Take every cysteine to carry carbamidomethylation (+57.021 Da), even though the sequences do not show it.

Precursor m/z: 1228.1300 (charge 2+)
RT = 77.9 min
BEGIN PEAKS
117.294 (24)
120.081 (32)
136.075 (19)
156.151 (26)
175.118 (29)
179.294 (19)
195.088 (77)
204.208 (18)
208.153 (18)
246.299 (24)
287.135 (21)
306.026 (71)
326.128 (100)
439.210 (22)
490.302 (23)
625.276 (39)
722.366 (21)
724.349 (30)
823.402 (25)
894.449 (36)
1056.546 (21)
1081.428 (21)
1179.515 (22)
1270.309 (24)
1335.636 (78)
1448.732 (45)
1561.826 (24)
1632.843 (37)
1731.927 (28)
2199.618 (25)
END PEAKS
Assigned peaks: y(1) at 175.118; y(12) at 1335.636; y(13) at 1448.732; y(14) at 1561.826; y(15) at 1632.843; y(16) at 1731.927; b(2) at 195.088; b(3) at 326.128; b(4) at 439.210; b(6) at 625.276; b(7) at 724.349; b(8) at 823.402; b(9) at 894.449; int(GTQ) at 287.135; imm F at 120.081
Leading candidate: GHMLADVVAIIGTQDIVFGEVDR
Certainty: 90%
Mass error: -5.0 ppm
Bond coverage: 10 of 22
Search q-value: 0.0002
Species: Homo sapiens

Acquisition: Organism of origin: Homo sapiens. Conditions of this sample: run type: fraction series; material: kidney cortex biopsy, pooled; fraction: gel slice 15. Digest: trypsin. The instrument was Q Exactive HF.